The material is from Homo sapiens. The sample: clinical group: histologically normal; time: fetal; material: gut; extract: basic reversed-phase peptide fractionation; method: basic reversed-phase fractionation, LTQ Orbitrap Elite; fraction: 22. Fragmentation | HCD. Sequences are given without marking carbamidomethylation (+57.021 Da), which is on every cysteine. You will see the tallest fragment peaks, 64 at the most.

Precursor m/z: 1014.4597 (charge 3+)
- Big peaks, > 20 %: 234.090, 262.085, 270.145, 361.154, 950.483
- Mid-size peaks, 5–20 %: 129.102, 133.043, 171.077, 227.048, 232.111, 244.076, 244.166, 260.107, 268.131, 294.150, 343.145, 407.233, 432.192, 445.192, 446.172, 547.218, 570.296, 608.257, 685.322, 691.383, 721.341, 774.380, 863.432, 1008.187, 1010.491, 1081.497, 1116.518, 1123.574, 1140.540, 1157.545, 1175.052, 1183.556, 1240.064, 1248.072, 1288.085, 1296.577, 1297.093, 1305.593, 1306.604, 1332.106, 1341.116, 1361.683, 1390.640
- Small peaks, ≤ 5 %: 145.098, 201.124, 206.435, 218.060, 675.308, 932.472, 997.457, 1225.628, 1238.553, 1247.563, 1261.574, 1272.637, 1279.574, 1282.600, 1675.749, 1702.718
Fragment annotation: {"691.383": "y6", "863.432": "y8 +GD", "1010.491": "y9 +F", "1123.574": "y10 +L", "1361.683": "y12 +HT", "1183.556": "y21^2", "1248.072": "y22^2 +E", "1305.593": "y23^2 +D", "1341.116": "y24^2 +A", "1390.640": "y25^2 +V", "262.085": "b2 +TC", "361.154": "b3 +V", "432.192": "b4 +A", "547.218": "b5 +D", "1240.064": "b22^2", "1296.577": "b23^2 +L", "1175.052": "y21-NH3^2", "1297.093": "y23-NH3^2", "1332.106": "y24-H2O^2", "244.076": "b2-H2O", "343.145": "b3-H2O", "1288.085": "b23-NH3^2", "234.090": "a2", "201.124": "SL internal", "232.111": "CV-CO internal", "260.107": "CV internal", "446.172": "CVAD internal", "133.043": "imm. C(cam)"}
Suggested sequence: TCVADESAENCDKSLHTLFGDKLCTVA, high
Chemical formula: C125H201N35O47S3 | Error: -0.1 ppm | From protein: Albumin (ALB, P02768) | Residues: 76-102 | Species: Homo sapiens | Precursor neutral mass: 3040.357 Da | Order taken from the database: T1-C2, S7-L15, H16-T17, G20-D21, C24-A27